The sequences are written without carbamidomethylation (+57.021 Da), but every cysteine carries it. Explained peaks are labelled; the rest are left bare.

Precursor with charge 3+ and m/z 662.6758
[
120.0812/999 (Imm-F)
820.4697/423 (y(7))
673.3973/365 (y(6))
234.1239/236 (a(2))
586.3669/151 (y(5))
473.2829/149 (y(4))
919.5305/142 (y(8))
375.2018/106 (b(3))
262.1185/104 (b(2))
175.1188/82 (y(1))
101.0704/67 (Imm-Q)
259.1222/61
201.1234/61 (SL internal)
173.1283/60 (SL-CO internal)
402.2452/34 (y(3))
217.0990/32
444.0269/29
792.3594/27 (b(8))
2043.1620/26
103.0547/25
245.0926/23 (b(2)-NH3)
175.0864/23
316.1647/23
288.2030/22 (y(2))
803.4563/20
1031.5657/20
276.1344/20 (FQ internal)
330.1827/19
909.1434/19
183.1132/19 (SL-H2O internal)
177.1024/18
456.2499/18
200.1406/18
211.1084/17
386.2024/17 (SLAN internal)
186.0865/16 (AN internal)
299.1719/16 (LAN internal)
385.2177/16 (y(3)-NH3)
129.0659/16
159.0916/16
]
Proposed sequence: NFLTDSGGFQVFSLANLR - almost certain
Mods: none; Molecular formula: C90H136N24O27; Monoisotopic mass: 1985.0007 Da; Bond coverage: 11 of 17; Source protein: Queuine tRNA-ribosyltransferase (tgt, A0A0B7GVY5); Location: 91-108; Order not shown by the fragments: N1-F2, T4-G8, F9-Q10

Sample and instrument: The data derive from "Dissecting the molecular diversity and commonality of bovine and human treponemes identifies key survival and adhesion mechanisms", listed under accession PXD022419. Conditions of this sample: material: cell pellet. Peptides were produced with trypsin as the protease. Mass spectrometer: Q Exactive.